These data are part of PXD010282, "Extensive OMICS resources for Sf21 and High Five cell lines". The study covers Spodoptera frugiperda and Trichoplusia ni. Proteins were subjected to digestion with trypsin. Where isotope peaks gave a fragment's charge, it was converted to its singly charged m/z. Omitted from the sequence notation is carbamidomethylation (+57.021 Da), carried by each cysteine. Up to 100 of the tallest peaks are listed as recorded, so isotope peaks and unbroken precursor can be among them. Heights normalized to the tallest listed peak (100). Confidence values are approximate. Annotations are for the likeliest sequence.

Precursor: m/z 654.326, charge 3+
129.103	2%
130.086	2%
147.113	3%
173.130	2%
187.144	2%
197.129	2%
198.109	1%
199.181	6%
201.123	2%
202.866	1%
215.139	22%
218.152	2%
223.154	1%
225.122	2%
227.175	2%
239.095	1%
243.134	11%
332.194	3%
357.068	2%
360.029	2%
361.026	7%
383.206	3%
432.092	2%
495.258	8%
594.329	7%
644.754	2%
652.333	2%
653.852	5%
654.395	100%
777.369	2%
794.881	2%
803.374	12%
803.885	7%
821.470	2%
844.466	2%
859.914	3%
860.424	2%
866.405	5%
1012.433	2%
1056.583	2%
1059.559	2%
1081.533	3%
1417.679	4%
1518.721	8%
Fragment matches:
mz,ion
147.113,y1 +K
218.152,y2 +A
332.194,y3 +N
495.258,y4 +Y
594.329,y5 +V
844.466,y7 +HI
1059.559,y9 +NT
1417.679,y12 +DNE
1518.721,y13 +T
803.374,y14^2 +S
859.914,y15^2 +L
243.134,b2 +EL
129.103,y1-H2O
130.086,y1-NH3
201.123,y2-NH3
225.122,b2-H2O
215.139,a2
199.181,internal-LL-CO
227.175,internal-LL
860.424,y15^2 iso1
Sequence: ELLSTDNENTHIVYNAK, very strong, 99%
Mods: none
Elemental formula: C84H133N23O31
Calculated mass: 1959.9538 Da
Matched intensity: 39%
Bond coverage: 11 of 16
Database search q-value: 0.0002
Stretches of unproven order: E1-L2, D6-E8, N9-T10, H11-I12